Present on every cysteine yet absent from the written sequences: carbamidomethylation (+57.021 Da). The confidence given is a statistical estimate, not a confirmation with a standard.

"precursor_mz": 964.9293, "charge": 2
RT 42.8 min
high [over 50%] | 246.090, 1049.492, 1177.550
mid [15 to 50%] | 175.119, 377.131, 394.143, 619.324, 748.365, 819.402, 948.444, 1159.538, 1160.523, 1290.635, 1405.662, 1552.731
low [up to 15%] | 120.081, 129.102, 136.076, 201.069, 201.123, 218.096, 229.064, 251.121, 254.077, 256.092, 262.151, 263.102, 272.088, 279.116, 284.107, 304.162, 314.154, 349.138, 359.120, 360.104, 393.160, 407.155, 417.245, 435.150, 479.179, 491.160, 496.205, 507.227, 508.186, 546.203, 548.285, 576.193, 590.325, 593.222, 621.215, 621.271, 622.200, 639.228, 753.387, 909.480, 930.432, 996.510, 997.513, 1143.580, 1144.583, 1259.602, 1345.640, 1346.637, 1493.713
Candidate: MNMFDIQTEAEAMLER - confident
Modifications: none
Calculated mass: 1927.8478 Da
Residues whose order the peaks leave open: M1-N2
Fragment annotation: 175.119 -> y1, 304.162 -> y2, 417.245 -> y3, 548.285 -> y4, 619.324 -> y5, 748.365 -> y6, 819.402 -> y7, 948.444 -> y8, 1049.492 -> y9, 1177.550 -> y10, 1290.635 -> y11, 1405.662 -> y12, 1552.731 -> y13, 246.090 -> b2, 377.131 -> b3, 639.228 -> b5, 930.432 -> y8-H2O, 1159.538 -> y10-H2O, 1160.523 -> y10-NH3, 229.064 -> b2-NH3, 359.120 -> b3-H2O, 360.104 -> b3-NH3, 621.215 -> b5-H2O, 622.200 -> b5-NH3, 218.096 -> a2, 349.138 -> a3, 251.121 -> int MF-CO, 263.102 -> int FD, 279.116 -> int MF, 393.160 -> int NMF, 394.143 -> int MFD, 507.227 -> int MFDI, 508.186 -> int NMFD, 120.081 -> imm F

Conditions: Digest: trypsin. Source instrument: Orbitrap Fusion.